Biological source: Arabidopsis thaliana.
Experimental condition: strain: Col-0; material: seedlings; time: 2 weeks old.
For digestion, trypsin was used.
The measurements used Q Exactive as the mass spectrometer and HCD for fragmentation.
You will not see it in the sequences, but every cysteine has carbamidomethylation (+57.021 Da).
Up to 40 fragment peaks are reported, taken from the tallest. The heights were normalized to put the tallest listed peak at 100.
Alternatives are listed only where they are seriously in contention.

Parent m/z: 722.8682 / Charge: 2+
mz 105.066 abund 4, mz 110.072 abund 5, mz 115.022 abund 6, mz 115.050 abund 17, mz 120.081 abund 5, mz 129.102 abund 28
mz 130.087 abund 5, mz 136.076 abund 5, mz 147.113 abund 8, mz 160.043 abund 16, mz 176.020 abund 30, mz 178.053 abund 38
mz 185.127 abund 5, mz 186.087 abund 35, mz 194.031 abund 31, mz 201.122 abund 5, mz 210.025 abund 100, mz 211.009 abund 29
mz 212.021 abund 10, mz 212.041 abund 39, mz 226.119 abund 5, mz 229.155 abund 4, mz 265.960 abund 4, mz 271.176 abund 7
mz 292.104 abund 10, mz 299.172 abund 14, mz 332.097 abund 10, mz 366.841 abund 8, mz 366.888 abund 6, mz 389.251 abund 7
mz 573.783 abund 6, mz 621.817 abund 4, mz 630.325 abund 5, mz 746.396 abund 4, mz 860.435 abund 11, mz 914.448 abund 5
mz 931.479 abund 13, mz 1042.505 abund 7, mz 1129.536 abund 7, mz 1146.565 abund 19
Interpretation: [Carbamyl]-AALSQANNGWNKK - strong
Mods: carbamylation on the N-terminus | Error: -0.0 ppm | Intensity explained: 35% | Bond coverage: 8 of 12 | From protein: Coilin (COIL, Q8RWK8) | Protein positions: 565-577 | Neutral mass: 1443.722 Da | Order not fixed by the main ion series: S4-Q5, N8-W10, N11-K12
Annotation: 186.087 b2, 129.102 y1-H2O, 1146.565 y10, 115.050 b1, 299.172 b3, 931.479 y8, 860.435 y7, 147.113 y1, 1042.505 y9-NH3, 271.176 a3, 389.251 y3, 1129.536 y10-NH3, 573.783 y10²⁺, 630.325 y11²⁺, 130.087 y1-NH3, 914.448 y8-NH3, 621.817 y11-NH3²⁺, 746.396 y6